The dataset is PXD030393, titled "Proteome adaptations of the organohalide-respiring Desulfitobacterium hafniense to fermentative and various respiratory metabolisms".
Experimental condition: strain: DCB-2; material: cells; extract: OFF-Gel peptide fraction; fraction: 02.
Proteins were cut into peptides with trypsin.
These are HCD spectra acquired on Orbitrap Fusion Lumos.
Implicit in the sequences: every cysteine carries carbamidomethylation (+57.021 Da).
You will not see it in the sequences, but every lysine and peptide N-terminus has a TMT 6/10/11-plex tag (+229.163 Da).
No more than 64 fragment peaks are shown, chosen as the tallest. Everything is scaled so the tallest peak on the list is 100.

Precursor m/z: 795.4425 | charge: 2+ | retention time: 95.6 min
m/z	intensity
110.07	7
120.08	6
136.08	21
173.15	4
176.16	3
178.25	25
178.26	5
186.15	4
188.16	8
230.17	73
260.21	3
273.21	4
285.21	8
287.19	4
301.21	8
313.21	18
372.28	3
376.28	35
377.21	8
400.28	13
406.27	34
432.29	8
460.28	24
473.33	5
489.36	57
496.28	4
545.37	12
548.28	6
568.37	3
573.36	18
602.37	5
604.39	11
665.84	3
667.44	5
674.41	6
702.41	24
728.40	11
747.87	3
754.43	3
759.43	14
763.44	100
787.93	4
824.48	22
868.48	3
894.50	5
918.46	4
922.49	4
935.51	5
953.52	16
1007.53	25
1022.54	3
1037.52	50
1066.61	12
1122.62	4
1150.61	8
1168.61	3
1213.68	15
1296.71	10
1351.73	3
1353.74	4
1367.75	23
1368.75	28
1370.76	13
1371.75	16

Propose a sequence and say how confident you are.
M[+15.9949]FLEGYDLK [0.99]

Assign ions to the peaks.
763.44 (precursor-CH4SO++), 230.17 (whole tag), 489.36 (y2), 1037.52 (b7-CH4SO), 376.28 (y1), 702.41 (b4-CH4SO), 460.28 (b2-CH4SO), 824.48 (y5), 136.08 (imm Y), 573.36 (b3-CH4SO), 953.52 (y6), 1213.68 (y8), 759.43 (b5-CH4SO), 1066.61 (y7), 604.39 (y3), 1150.61 (b8-CH4SO), 377.21 (b1), 120.08 (imm F), 935.51 (y6-H2O), 496.28 (a2), 922.49 (b6-CH4SO)

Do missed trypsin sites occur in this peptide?
No, none.